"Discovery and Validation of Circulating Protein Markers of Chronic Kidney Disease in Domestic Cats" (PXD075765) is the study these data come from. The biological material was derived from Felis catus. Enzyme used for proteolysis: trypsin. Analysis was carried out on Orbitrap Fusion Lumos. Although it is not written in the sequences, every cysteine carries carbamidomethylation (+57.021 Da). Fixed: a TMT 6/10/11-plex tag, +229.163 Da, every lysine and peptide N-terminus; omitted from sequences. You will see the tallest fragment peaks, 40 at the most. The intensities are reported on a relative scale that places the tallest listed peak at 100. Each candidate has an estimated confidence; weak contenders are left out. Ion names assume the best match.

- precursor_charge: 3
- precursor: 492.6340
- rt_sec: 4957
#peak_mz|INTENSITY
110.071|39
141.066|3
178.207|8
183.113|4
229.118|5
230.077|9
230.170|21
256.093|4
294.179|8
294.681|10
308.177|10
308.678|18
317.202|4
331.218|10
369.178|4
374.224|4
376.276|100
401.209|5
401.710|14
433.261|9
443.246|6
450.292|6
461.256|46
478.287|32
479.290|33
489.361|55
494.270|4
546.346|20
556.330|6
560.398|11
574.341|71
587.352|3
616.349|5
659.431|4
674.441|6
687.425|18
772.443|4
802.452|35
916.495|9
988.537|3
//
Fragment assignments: 376.276 y1; 489.361 y2; 560.398 y3; 674.441 y4; 317.202 b1; 374.224 b2; 461.256 b3; 574.341 b4; 687.425 b5; 802.452 b6; 916.495 b7; 772.443 y5-NH3; 443.246 b3-H2O; 556.330 b4-H2O; 433.261 a3; 546.346 a4; 659.431 a5; 229.118 int. LN[Deamidated]; 230.077 int. N[Deamidated]N; 230.170 intact tag
Suggested sequence: SGSLLN[Deamidated]NAIK (0.99)
Modified residues: deamidation on N6; Error: +2.8 ppm; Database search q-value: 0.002; Precursor neutral mass: 1474.880 Da; Residues the ladder does not order: none